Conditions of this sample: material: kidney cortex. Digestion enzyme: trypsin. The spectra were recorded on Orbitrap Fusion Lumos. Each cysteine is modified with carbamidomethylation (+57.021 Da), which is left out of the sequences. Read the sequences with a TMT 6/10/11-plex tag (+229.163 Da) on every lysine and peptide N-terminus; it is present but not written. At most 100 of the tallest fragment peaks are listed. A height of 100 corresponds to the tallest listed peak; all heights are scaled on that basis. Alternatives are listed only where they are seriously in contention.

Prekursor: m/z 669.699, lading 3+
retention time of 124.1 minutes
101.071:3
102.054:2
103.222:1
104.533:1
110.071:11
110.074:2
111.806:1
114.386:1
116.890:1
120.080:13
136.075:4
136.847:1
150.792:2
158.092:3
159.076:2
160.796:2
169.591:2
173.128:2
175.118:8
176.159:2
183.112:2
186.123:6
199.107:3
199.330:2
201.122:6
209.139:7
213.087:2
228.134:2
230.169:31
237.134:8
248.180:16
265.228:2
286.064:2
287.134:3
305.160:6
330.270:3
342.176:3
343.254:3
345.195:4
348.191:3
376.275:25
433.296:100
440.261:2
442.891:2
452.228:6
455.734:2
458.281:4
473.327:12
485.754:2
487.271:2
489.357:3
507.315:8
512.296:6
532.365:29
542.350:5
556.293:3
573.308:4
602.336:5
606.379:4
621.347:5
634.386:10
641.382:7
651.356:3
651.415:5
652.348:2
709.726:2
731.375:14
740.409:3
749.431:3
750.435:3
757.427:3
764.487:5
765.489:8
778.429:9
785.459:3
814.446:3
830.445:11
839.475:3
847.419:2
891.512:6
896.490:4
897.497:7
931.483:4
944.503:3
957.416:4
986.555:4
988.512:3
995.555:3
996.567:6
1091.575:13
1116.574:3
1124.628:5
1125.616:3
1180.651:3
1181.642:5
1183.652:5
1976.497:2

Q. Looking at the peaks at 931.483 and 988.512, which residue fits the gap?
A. Between the peaks lies a gap of 57.029, matching glycine (G), for which the residue mass is 57.021.

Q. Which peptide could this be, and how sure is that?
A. DGSLEVTGQLGDVMK
Chance of being right: 0.99

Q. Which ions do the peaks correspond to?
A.
376.275 y1
507.315 y2
606.379 y3
778.429 y5
891.512 y6
345.195 b1
602.336 b4
731.375 b5
830.445 b6
931.483 b7
988.512 b8
1116.574 b9
101.071 immonium Q
102.054 immonium E
230.169 intact tag

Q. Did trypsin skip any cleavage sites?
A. Zero.

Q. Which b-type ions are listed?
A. b1, b4, b5, b6, b7, b8 and b9.

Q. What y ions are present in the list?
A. y1, y2, y3, y5 and y6.

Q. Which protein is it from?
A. Lon protease homolog, mitochondrial (LONP1, A0ABI7ZML1), residues 798 to 812.